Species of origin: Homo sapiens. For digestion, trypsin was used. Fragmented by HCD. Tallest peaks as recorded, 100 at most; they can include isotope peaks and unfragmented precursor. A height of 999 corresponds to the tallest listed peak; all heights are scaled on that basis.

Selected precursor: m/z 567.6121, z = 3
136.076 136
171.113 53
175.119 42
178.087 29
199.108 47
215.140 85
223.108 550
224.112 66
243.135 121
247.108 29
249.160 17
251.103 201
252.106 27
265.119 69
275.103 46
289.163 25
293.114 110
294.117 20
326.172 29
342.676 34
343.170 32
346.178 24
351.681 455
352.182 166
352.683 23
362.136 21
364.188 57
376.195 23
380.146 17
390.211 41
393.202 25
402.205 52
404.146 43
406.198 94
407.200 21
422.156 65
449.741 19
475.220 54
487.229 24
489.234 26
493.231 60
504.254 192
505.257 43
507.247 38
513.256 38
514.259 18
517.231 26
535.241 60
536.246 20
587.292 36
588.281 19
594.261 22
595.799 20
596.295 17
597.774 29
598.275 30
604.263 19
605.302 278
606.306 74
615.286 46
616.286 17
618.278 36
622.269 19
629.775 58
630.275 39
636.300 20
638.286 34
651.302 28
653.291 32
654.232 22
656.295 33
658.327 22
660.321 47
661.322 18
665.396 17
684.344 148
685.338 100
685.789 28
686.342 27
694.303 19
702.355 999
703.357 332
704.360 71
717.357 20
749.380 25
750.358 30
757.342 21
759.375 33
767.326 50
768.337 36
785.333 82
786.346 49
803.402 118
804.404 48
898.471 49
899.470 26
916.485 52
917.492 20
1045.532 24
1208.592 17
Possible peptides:
1. SYIEYQ(deam)LTPTNTNR	0.99
Elemental formula: C74H113N19O27 | Precursor error: +5.4 ppm | Matched intensity: 84% | Bond coverage: 12 of 13 | Precursor neutral mass: 1699.814 Da
Fragment annotation:
136.08,Y immonium
171.11,TP-CO internal
175.12,y1
199.11,TP internal
215.14,LT internal
223.11,a2
224.11,a2 13C
243.14,IE internal
251.10,b2
252.11,b2 13C
265.12,EY-CO internal
275.10,EY-H2O internal
289.16,y2
293.11,EY internal
294.12,EY internal 13C
342.68,y6-H2O 2+
343.17,y6-NH3 2+
346.18,b3-H2O
351.68,y6 2+
352.18,y6 2+ 13C
352.68,y6 2+ 13C2
364.19,b3
390.21,y3
393.20,y7-H2O 2+
402.21,y7 2+
404.15,EYQ(deam)-H2O internal
406.20,YIE internal
407.20,YIE internal 13C
422.16,EYQ(deam) internal
449.74,y8-H2O 2+
475.22,b4-H2O
487.23,y4-NH3
493.23,b4
504.25,y4
505.26,y4 13C
507.25,YQ(deam)LT internal
535.24,IEYQ(deam) internal
536.25,IEYQ(deam) internal 13C
587.29,y5-H2O
588.28,y5-NH3
595.80,y10-H2O 2+
605.30,y5
606.31,y5 13C
638.29,b5-H2O
656.30,b5
660.32,y11-H2O 2+
684.34,y6-H2O
702.36,y6
703.36,y6 13C
704.36,y6 13C2
717.36,y12-NH3 2+
757.34,a6
767.33,b6-H2O
785.33,b6
803.40,y7
804.40,y7 13C
898.47,y8-H2O
899.47,y8-H2O 13C
916.49,y8
917.49,y8 13C
1045.53,y9
1208.59,y10